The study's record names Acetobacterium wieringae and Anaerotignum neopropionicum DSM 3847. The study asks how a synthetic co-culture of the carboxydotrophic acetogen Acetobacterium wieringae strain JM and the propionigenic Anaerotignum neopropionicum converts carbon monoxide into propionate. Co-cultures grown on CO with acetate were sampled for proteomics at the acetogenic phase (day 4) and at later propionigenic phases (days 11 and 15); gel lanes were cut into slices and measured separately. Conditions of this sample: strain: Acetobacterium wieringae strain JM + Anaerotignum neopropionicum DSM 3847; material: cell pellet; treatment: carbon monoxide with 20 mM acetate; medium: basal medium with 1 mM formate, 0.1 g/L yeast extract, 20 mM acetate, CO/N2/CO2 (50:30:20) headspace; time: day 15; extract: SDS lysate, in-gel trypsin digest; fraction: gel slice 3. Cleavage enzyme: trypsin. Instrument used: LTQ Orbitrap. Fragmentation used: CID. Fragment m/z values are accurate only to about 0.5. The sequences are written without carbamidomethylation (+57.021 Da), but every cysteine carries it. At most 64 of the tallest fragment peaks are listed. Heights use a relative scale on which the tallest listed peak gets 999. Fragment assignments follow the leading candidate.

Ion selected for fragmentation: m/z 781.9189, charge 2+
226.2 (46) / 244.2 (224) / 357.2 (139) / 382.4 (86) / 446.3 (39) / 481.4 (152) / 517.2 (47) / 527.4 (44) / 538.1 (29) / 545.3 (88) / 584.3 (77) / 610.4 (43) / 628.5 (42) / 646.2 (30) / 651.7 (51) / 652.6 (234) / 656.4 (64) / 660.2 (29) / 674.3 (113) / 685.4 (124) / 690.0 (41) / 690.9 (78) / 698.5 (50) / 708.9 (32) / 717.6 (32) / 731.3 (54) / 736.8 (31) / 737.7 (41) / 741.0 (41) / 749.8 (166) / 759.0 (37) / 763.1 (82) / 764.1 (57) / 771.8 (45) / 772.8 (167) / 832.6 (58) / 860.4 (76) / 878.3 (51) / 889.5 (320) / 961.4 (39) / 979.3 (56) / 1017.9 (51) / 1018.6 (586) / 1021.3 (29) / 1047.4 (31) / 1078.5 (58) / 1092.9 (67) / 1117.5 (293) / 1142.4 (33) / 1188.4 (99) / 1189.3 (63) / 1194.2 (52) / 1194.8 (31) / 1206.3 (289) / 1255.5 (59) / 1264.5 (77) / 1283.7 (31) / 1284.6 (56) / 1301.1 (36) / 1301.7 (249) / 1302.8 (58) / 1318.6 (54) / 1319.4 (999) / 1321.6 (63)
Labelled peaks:
| m/z | ion |
|---|---|
| 226.2 | y2-18 |
| 244.2 | y2 |
| 357.2 | y3 |
| 446.3 | b5 |
| 517.2 | a6 |
| 527.4 | b6-18 |
| 545.3 | b6 |
| 584.3 | y5 |
| 674.3 | b7 |
| 685.4 | y6 |
| 731.3 | b8 |
| 772.8 | precursor-18^2 |
| 832.6 | y7 |
| 860.4 | b9-18 |
| 878.3 | b9 |
| 889.5 | y8 |
| 961.4 | b10-18 |
| 979.3 | b10 |
| 1018.6 | y9 |
| 1117.5 | y10 |
| 1301.7 | b13-18 |
| 1302.8 | b13-18 13C |
| 1321.6 | y12 |
Best match: AGLGM[Oxidation]VEGFTNIIPK (confidence 99%)
Formula: C70H115N17O21S | Error: +3.7 ppm | Bond coverage: 9 of 14 | Species: Acetobacterium wieringae | Observed mass: 1561.823 Da | Stretches of unproven order: A1-L3, G4-M5, N11-I12, P14-K15